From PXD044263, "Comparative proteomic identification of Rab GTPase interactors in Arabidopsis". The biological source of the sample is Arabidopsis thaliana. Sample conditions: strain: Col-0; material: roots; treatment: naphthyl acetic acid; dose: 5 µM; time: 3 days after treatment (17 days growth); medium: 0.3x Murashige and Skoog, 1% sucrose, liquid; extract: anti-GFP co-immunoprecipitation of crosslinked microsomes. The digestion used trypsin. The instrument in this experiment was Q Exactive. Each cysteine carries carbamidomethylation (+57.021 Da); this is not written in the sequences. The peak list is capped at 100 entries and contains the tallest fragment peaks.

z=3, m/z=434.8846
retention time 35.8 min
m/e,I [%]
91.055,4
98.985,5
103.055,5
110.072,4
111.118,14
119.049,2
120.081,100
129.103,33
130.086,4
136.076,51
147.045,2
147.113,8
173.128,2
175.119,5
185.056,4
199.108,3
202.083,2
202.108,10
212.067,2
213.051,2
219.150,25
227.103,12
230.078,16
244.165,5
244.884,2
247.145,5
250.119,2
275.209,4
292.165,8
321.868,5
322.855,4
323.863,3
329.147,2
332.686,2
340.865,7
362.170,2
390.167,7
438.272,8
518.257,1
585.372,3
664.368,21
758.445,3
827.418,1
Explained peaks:
147.113 y1+
275.209 y2+
438.272 y3+
664.368 y5+
332.686 y5++
247.145 b2+
362.170 b3+
129.103 y1-H2O+
130.086 y1-NH3+
219.150 a2+
199.108 internal PE-CO
202.083 internal DN-CO
227.103 internal PE
230.078 internal DN
292.165 internal YK
329.147 internal VDN
390.167 internal YPE
120.081 Imm-F
136.076 Imm-Y
Best hit: FVDNYPEYKK
Estimated probability: 99%
Modifications: none
Calculated mass: 1301.6292 Da
Mass error: +2.1 ppm
Source protein: Vacuolar protein sorting-associated protein 45 homolog (VPS45, O49048)
Organism: Arabidopsis thaliana
Observed mass: 1301.632 Da
Residues whose order the peaks leave open: F1-V2, N4-Y5, P6-E7